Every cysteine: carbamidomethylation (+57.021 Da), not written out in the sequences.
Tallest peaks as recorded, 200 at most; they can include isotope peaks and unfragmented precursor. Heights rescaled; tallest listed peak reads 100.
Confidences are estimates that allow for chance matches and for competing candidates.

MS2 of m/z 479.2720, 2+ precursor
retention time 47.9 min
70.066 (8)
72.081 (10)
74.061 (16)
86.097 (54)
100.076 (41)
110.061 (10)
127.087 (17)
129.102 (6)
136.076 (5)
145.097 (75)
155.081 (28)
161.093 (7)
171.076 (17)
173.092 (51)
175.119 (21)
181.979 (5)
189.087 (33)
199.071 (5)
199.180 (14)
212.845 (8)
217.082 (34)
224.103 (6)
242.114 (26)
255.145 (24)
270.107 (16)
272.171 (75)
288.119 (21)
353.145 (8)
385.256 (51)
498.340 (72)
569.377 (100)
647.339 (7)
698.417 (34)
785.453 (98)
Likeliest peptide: ATSEALLPR (confidence 99%)
Monoisotopic mass: 956.5291 Da
Precursor mass error: +0.4 ppm
Share of listed intensity explained: 86%
Backbone bonds with an ion: 7 of 8
Source protein: Pyruvate dehydrogenase [ubiquinone] (poxB, A0A4Y4B5I4)
Measured neutral mass: 956.529 Da
Residues the ladder does not order: A1-T2
Peak annotations: imm P (70.066) | imm T (74.061) | imm L/I (86.097) | a(2) (145.097) | b(2)-H2O (155.081) | internal TS-CO (161.093) | internal TS-H2O (171.076) | b(2) (173.092) | y(1) (175.119) | internal TS (189.087) | internal SE-H2O (199.071) | internal SE (217.082) | b(3)-H2O (242.114) | y(2)-NH3 (255.145) | internal SEA-H2O (270.107) | y(2) (272.171) | internal SEA (288.119) | y(3) (385.256) | y(4) (498.340) | y(5) (569.377) | y(6) (698.417) | y(7) (785.453)

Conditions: This one is from Microbacterium sp. The sample: strain: Viu2A. The enzyme used for digestion was trypsin. Tandem mass spectra were obtained on Q Exactive HF.